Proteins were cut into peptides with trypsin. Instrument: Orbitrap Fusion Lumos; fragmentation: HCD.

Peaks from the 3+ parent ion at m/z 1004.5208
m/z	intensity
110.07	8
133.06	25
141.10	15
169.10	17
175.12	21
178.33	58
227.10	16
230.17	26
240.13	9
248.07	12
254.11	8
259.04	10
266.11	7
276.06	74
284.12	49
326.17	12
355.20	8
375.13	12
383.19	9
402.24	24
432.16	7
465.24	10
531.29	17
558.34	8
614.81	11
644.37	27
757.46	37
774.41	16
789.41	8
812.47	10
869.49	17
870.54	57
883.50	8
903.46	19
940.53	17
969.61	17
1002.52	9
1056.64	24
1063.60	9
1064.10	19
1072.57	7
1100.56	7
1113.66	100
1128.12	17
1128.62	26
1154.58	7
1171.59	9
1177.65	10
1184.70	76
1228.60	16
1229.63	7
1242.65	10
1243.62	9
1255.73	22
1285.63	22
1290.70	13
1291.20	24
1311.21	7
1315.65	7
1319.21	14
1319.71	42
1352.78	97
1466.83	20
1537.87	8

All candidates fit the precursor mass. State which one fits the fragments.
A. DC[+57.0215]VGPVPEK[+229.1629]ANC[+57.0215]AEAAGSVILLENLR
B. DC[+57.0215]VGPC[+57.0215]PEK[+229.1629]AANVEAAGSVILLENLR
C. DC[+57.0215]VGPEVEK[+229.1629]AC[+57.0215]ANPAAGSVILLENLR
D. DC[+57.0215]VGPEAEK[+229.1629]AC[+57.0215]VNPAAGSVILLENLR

C, i.e. DC[+57.0215]VGPEVEK[+229.1629]AC[+57.0215]ANPAAGSVILLENLR. b and y ions with a match: 16 for A, 16 for B, 23 for C and 19 for D.

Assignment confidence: 99%
Ion assignments:
175.12: y1
402.24: y3
531.29: y4
644.37: y5
757.46: y6
870.54: y7
969.61: y8
1056.64: y9
1113.66: y10
1184.70: y11
1255.73: y12
1352.78: y13
1466.83: y14
1537.87: y15
1063.60: y18++
1128.12: y19++
1177.65: y20++
1290.70: y22++
1319.21: y23++
276.06: b2
375.13: b3
432.16: b4
1243.62: b9
248.07: a2
141.10: internal PA-CO
169.10: internal PA
227.10: internal PE
240.13: internal PAA
266.11: internal GPE-H2O
284.12: internal GPE
326.17: internal PEV
383.19: internal VGPE
558.34: internal EK[+229.1629]A
812.47: internal PEVEK[+229.1629]
883.50: internal PEVEK[+229.1629]A
230.17: tag ion
1064.10: y18++ iso1
1128.62: y19++ iso1
1291.20: y22++ iso1
1319.71: y23++ iso1